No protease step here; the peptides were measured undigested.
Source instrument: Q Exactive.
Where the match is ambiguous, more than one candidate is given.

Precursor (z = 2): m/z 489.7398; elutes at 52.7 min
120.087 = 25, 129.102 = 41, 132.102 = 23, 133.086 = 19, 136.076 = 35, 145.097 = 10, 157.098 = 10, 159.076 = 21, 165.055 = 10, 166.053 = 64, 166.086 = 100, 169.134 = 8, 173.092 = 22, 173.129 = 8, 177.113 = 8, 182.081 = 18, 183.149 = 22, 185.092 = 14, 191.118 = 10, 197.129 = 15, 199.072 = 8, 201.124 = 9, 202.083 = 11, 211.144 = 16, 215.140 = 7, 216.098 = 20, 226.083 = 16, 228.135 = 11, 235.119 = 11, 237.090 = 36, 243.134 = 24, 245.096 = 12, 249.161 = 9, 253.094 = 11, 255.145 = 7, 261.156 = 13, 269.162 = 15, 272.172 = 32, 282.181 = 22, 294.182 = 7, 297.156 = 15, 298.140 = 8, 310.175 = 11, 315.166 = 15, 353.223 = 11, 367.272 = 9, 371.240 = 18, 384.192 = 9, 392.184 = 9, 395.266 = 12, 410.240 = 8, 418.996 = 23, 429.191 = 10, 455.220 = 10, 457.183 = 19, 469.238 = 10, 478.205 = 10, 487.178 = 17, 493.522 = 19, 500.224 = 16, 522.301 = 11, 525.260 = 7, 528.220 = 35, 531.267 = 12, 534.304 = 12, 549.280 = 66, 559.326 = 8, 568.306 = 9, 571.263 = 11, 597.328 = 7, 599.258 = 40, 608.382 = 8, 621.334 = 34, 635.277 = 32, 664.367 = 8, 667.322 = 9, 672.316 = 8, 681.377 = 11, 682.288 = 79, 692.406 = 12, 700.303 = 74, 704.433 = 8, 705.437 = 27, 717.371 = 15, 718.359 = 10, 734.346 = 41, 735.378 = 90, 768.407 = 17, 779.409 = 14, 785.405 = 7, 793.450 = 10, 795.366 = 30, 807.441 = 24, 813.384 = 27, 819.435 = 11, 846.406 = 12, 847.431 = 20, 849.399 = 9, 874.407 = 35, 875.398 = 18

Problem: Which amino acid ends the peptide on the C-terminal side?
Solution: Phenylalanine (F)

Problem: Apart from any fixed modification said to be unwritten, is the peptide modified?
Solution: Modifications to report: none.

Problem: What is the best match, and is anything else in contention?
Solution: GFDHAATLF (high)

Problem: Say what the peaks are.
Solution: {"y1+": 166.09, "b4+": 457.18, "b5+": 528.22, "b6+": 599.26, "b7+": 700.30, "b8+": 813.38, "b7-H2O+": 682.29, "a4+": 429.19, "a5+": 500.22, "a6+": 571.26}

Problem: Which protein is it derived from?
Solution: Transmembrane protein 131 (TMEM131, Q92545), residues 434 to 442.

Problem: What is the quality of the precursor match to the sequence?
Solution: That is an error of +4.5 ppm, since the calculated m/z is 489.7376.

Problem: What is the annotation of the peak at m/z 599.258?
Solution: m/z 599.258 = b6+; the first 6 residues (GFDHAA), charge 1+.

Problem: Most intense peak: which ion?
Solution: mz=166.086; ion=y1+; description=the last residue (F), charge 1+